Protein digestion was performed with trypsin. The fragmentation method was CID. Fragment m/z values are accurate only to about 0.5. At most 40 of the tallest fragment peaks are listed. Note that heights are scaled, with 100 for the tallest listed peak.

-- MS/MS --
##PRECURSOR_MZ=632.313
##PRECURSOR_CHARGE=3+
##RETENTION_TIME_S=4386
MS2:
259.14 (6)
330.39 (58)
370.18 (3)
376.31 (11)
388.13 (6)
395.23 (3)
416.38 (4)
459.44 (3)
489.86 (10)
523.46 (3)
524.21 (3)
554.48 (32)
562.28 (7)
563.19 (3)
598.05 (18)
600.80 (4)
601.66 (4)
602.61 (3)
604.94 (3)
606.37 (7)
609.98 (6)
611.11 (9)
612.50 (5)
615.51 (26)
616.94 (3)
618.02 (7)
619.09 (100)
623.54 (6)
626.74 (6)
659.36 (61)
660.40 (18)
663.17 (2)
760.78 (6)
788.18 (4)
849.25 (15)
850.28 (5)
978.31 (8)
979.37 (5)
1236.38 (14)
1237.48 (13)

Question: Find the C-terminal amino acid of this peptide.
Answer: K, that is, lysine.

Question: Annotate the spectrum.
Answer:
  376.31 y1
  562.28 y2
  659.36 y3
  330.39 y3^2
  616.94 y8^2
  388.13 b2
  663.17 b4
  849.25 b6
  978.31 b7
  489.86 b7^2
  554.48 b8^2
  1236.38 b9
  619.09 b9^2
  370.18 b2-H2O
  563.19 y2 isotope
  660.40 y3 isotope
  850.28 b6 isotope
  979.37 b7 isotope
  1237.48 b9 isotope

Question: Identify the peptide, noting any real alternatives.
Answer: (tmt)-SADC(cam)SVEEEPWK(tmt)
Probability correct: 99%

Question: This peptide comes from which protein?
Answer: Excitatory amino acid transporter 2 (Slc1a2, P43006), residues 558 to 569.

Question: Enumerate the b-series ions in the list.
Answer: b2, b4, b6, b7, b8 and b9.

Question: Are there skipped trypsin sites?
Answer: The peptide contains none.